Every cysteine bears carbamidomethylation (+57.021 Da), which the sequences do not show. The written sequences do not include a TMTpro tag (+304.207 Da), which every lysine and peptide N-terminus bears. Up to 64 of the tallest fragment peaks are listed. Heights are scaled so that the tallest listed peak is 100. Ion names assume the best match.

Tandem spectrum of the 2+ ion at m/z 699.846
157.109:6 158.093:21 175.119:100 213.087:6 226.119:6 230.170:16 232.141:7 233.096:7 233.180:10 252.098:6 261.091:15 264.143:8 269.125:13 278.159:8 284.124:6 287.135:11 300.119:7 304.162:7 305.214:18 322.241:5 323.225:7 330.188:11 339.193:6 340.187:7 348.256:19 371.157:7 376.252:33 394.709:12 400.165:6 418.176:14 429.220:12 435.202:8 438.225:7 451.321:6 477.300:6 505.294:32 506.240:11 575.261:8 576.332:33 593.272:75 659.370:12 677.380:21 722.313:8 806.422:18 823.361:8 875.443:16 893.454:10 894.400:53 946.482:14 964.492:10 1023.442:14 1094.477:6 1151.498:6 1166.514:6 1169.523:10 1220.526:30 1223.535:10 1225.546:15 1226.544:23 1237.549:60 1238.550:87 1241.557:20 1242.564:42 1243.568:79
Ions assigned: y1-H2O 157.109, y1-NH3 158.093, y1 175.119, internal ME-CO 233.096, internal ME 261.091, y2-NH3 287.135, y2 304.162, tag ion 305.214, a1 348.256, b1 376.252, y3-NH3 418.176, y3 435.202, a2 477.300, b2 505.294, y4 506.240, y5-H2O 575.261, b3 576.332, y5 593.272, b4-H2O 659.370, b4 677.380, y6 722.313, b5 806.422, y7 823.361, b6-H2O 875.443, b6 893.454, y8 894.400, b7-H2O 946.482, b7 964.492, y9 1023.442
Likeliest peptide: AEATESAMER
Estimated confidence: almost certain, 99%
Next best: none found
Modified residues: only the fixed ones
Elemental formula: C50[13C]7H96N14[15N]2O22S
Theoretical neutral mass: 1397.6781 Da
Explained intensity: 51%
Cleavages seen: 9 of 9
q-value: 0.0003
Taxon: Rattus norvegicus
Precursor neutral mass: 1397.677 Da
Stretches of unproven order: none

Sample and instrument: The sample comes from Rattus norvegicus. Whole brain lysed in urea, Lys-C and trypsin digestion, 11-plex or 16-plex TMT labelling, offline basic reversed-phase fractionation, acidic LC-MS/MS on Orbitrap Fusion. The sample: material: whole brain. Proteins were proteolysed with trypsin. Acquisition: HCD on Orbitrap Fusion.